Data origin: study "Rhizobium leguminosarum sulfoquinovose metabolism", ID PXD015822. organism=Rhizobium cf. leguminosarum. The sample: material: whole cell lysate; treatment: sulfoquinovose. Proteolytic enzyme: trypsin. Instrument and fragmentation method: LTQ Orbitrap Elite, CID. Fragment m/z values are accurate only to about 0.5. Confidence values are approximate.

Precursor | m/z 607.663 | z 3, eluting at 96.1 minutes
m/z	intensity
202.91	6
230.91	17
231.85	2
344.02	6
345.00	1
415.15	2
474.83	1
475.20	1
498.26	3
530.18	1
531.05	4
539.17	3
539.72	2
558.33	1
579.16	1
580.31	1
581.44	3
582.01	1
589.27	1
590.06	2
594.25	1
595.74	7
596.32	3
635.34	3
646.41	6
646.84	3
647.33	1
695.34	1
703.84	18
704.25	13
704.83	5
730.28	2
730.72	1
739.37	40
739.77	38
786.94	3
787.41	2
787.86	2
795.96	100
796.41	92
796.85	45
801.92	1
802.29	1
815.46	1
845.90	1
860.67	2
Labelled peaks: 498.26 is y4, 635.34 is y5, 539.17 is y9++, 595.74 is y10++, 646.41 is y11++, 703.84 is y12++, 739.37 is y13++, 795.96 is y14++, 860.67 is y15++, 230.91 is b2, 344.02 is b3, 730.28 is y13-H2O++, 786.94 is y14-H2O++, 202.91 is a2
Peptide: TELADTLEEIAHPLLR
Estimated confidence: 99%
Not ruled out: none found
Calculated monoisotopic mass: 1819.9680 Da
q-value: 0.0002
Order taken from the database: E8-A11, P13-R16